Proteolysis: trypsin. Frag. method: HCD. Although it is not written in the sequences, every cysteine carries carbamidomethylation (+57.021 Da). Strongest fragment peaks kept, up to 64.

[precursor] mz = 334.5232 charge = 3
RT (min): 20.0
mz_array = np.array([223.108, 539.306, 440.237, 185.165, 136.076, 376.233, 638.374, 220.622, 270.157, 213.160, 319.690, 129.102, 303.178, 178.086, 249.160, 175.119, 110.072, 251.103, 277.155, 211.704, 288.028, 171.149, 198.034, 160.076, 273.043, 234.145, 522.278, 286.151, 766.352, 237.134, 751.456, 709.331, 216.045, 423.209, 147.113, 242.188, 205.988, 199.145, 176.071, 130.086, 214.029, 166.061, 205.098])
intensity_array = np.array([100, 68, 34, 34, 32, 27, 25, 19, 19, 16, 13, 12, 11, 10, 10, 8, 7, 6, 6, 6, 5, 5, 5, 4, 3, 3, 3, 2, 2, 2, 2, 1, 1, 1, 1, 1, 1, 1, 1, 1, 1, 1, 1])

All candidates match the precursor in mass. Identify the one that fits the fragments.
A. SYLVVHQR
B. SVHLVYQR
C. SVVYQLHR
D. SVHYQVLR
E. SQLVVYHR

Answer A: SYLVVHQR.

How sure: near certain
Identified fragments: immonium H = 110.07, immonium Y = 136.08, VV-CO internal = 171.15, y1 = 175.12, LV-CO internal = 185.17, VV internal = 199.15, LV internal = 213.16, y3++ = 220.62, a2 = 223.11, VH internal = 237.13, YL-CO internal = 249.16, b2 = 251.10, y4++ = 270.16, YL internal = 277.16, y2-NH3 = 286.15, y2 = 303.18, y5++ = 319.69, y6++ = 376.23, y3-NH3 = 423.21, y3 = 440.24, y4-NH3 = 522.28, y4 = 539.31, y5 = 638.37, y6 = 751.46